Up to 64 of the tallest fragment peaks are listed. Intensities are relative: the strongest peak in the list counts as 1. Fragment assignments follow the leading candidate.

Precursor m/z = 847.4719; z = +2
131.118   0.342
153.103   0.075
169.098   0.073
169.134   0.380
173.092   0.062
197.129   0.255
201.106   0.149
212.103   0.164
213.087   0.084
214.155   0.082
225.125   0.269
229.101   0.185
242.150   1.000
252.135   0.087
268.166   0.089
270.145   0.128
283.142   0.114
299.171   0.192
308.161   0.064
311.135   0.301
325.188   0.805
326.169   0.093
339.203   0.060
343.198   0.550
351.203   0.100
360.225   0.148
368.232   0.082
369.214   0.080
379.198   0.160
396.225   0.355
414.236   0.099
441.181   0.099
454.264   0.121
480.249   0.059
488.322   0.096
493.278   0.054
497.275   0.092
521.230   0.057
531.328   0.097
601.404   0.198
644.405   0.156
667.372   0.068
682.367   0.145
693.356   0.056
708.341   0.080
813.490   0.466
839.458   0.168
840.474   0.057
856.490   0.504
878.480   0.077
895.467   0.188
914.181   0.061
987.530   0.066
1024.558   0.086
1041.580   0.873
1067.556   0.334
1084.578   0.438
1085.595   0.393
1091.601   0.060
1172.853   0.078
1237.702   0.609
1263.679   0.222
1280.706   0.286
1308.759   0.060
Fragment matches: 360.225 -> y3; 531.328 -> y4; 644.405 -> y5; 856.490 -> y7; 987.530 -> y8; 1084.578 -> y9; 1280.706 -> y11; 242.150 -> b2; 343.198 -> b3; 414.236 -> b4; 839.458 -> y7-17; 1067.556 -> y9-17; 1263.679 -> y11-17; 667.372 -> y12-18^2; 225.125 -> b2-17; 325.188 -> b3-18; 326.169 -> b3-17; 396.225 -> b4-18; 493.278 -> b5-18; 214.155 -> a2; 169.098 -> internal AP; 169.134 -> internal PV-28; 173.092 -> internal TA; 197.129 -> internal PV; 201.106 -> internal PM-28; 213.087 -> internal PD; 229.101 -> internal PM; 252.135 -> internal TAP-18; 268.166 -> internal APV; 270.145 -> internal TAP; 369.214 -> internal TAPV; 441.181 -> internal PMPD; 497.275 -> internal PDLK(+43.01)
Matches:
* LQTAPVPMPDLK(+43.01)NVK | 0.85
Formula: C75H128N20O22S; Error: +3.5 ppm; Matched intensity: 58%; Bond coverage: 9 of 14; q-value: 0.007; Organism: Homo sapiens

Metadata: In terms of species, the sample is from Homo sapiens. Sample conditions: material: postmortem brain; clinical group: dementia with Lewy bodies; treatment: pull-down with T18 anti-misfolded tau antibody. Proteins were digested with trypsin. Precursors were fragmented using HCD; instrument: Q Exactive.